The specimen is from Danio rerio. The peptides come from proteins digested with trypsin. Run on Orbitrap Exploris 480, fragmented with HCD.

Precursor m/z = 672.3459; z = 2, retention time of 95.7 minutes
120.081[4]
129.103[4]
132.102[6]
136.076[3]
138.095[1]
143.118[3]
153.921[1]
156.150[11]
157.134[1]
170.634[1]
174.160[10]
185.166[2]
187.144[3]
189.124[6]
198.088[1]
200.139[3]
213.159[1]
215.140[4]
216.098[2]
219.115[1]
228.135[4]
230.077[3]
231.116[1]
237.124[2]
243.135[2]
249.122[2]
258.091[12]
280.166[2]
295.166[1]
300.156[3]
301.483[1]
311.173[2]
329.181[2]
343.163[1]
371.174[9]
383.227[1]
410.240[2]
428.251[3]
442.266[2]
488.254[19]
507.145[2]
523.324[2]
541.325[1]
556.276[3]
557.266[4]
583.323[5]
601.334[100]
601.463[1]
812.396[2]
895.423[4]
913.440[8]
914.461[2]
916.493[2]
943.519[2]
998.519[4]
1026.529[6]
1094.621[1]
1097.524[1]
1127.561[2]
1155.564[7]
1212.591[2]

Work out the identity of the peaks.
| m/z | ion |
|---|---|
| 132.10 | y1+ |
| 189.12 | y2+ |
| 943.52 | y9+ |
| 557.27 | b5+ |
| 812.40 | b8+ |
| 913.44 | b9+ |
| 1026.53 | b10+ |
| 1155.56 | b11+ |
| 1212.59 | b12+ |
| 300.16 | y3-H2O+ |
| 895.42 | b9-H2O+ |

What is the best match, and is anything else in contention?
DDGIRPGTTLEGL
Probability: 0.99
Competing matches: n/a